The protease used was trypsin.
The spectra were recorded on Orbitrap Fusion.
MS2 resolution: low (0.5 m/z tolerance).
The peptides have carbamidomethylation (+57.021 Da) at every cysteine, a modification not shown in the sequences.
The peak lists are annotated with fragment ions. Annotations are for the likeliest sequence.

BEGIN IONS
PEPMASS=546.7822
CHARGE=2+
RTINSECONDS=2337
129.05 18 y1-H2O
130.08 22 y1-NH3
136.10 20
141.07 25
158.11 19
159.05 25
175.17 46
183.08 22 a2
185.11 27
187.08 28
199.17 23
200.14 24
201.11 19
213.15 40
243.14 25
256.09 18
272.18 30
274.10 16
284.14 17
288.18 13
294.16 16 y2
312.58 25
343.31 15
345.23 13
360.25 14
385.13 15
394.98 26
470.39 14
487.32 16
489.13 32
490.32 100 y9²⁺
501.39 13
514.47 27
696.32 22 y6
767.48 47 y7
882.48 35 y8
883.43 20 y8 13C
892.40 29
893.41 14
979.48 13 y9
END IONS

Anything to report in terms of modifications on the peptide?
No modification to report.

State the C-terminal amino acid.
Lysine, i.e. K.

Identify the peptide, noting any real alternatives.
- LPDATAETFK [0.99]